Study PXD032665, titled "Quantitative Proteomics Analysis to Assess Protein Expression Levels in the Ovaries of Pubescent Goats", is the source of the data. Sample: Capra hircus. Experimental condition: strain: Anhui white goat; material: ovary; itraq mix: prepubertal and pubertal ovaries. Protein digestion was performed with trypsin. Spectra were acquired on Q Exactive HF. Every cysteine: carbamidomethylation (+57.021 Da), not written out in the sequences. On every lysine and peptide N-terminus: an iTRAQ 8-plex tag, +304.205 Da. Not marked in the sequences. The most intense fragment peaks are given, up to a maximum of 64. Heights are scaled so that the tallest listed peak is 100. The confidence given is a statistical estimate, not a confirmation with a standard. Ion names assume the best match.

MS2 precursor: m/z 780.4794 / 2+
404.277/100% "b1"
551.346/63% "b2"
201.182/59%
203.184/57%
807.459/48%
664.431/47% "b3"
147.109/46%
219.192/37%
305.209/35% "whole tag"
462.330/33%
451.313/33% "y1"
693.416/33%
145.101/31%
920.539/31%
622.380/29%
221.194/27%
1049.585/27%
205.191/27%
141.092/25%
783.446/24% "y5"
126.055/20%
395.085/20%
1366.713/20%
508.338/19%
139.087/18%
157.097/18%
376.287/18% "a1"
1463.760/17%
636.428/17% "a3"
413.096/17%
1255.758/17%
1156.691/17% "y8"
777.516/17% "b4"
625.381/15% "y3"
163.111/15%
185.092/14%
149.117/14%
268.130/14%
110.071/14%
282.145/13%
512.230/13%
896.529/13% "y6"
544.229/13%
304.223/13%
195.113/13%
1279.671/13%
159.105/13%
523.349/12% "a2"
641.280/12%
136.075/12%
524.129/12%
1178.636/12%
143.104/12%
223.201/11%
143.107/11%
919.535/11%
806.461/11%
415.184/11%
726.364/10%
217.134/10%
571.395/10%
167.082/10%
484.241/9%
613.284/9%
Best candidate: VFLISASSK (0.99)
Chemical formula: C58[13C]14H122N16[15N]2O19; Calculated mass: 1558.9544 Da; Intensity explained: 29%; Bond coverage: 6 of 8; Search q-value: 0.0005; Protein match: Ran-binding protein 3 (RANBP3, A0A8C2PGY0); Location: 812-820; Taxon: Capra hircus; Precursor neutral mass: 1558.944 Da; Order taken from the database: S5-A6